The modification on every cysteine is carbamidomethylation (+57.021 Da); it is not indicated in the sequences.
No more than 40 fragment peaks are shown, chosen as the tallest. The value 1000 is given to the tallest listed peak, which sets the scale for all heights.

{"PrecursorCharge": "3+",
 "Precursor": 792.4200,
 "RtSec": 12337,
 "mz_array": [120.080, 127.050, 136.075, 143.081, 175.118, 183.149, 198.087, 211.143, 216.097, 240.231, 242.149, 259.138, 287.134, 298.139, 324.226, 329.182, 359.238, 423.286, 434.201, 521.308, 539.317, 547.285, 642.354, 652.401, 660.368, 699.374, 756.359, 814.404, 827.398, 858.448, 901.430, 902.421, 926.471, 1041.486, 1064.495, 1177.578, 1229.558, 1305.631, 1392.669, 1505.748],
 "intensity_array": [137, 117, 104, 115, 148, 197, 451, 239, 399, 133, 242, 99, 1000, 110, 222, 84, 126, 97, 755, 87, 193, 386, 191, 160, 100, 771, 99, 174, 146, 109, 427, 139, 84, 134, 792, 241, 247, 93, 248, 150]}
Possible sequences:
1) (+43.01)-TAAFLLPILSQIYSDGPGEALR (very high)
Elemental formula: C108H171N27O33
Calculated monoisotopic mass: 2374.2533 Da
Precursor error: -6.3 ppm
Matched intensity: 86%
Cleavages seen: 16 of 21
From protein: ATP-dependent RNA helicase DDX3X (DDX3X, O00571)
Labelled peaks: 287.134 b3 | 1064.495 y10 | 699.374 y7 | 434.201 b4 | 198.087 b2-H2O | 901.430 y9 | 216.097 b2 | 547.285 b5 | 1392.669 y13 | 242.149 int(QI) | 1177.578 y11 | 211.143 int(LP) | 324.226 int(LLP) | 183.149 int(LP-CO) | 539.317 int(PILSQ) | 642.354 y6 | 814.404 y8 | 652.401 int(PILSQI) | 1505.748 y14 | 175.118 y1 | 120.080 imm. F | 359.238 y3 | 143.081 int(AA) | 858.448 y16++ | 136.075 imm. Y | 660.368 b6 | 259.138 a3 | 1305.631 y12 | 329.182 int(LSQ)

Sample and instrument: The sample analysed here came from Homo sapiens. The sample: run type: fraction series; strain: HEK293; material: cells; dose: 1 mg peptide; fraction: 01. Digestion enzyme: trypsin. Acquired with HCD fragmentation.